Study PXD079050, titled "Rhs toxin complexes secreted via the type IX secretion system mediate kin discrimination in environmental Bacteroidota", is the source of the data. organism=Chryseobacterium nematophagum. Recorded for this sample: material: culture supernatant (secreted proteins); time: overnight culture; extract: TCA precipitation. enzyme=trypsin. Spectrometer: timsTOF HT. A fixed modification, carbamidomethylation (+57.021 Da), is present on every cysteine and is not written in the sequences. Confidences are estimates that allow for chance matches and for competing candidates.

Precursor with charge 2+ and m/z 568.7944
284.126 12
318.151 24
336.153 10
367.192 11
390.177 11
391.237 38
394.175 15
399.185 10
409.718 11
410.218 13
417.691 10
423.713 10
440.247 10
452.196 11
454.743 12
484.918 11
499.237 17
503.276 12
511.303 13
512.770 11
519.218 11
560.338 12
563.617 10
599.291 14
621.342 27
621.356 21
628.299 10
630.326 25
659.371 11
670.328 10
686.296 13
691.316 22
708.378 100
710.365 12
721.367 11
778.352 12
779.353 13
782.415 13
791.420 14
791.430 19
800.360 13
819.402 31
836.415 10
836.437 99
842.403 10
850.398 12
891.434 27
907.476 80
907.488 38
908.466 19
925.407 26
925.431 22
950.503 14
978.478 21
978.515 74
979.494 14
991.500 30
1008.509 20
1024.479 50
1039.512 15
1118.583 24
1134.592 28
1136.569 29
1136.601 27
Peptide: SAAAQSMVLMK (firm, 99%)
Modifications: none; Theoretical neutral mass: 1135.5730 Da; Mass error: +1.1 ppm; Matched intensity: 34%; Cleavages seen: 6 of 10; Protein: Periplasmic beta-glucosidase (bglX, A0A3M7L6Z4); Protein's organism: Chryseobacterium nematophagum; Observed mass: 1135.574 Da
Interpreted peaks: 391.237 -> y3 | 409.718 -> y7-18^2 | 621.342 -> y5 | 708.378 -> y6 | 819.402 -> y7-17 | 836.437 -> y7 | 842.403 -> b9-17 | 907.476 -> y8 | 978.515 -> y9